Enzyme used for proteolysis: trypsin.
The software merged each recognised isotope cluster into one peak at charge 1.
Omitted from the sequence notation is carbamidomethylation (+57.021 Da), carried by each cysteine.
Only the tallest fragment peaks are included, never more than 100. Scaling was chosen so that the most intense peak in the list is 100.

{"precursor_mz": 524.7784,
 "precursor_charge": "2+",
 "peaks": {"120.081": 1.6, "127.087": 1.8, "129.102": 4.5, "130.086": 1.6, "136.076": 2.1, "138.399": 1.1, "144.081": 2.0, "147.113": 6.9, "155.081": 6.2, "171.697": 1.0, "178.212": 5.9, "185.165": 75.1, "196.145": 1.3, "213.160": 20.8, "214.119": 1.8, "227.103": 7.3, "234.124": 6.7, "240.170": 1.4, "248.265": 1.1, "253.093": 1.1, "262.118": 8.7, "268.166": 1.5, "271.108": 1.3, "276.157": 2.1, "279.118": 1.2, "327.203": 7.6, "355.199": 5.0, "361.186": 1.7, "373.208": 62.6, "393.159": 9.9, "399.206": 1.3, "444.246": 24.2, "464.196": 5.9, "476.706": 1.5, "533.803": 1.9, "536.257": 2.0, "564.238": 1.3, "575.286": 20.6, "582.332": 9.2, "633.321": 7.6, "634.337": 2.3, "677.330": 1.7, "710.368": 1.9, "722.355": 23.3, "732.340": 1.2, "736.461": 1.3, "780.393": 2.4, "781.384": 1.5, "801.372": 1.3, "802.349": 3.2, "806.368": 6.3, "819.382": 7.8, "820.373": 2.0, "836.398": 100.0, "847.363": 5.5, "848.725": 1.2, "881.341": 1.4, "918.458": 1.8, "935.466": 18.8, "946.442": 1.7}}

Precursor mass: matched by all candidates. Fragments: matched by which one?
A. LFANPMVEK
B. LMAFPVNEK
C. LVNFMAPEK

Answer C: LVNFMAPEK. b and y ions matched to peaks: 3 for A, 3 for B and 10 for C.

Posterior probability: 0.99
Explained peaks: y1 at 147.113 | y2 at 276.157 | y3 at 373.208 | y4 at 444.246 | y5 at 575.286 | y6 at 722.355 | y7 at 836.398 | y8 at 935.466 | b2 at 213.160 | b3 at 327.203 | y1-18 at 129.102 | y1-17 at 130.086 | y3-18 at 355.199 | a2 at 185.165 | internal-VN at 214.119 | internal-PE at 227.103 | internal-NF-28 at 234.124 | internal-NF at 262.118 | internal-FM at 279.118 | internal-VNF at 361.186 | internal-NFM at 393.159 | internal-NFMA at 464.196 | imm F at 120.081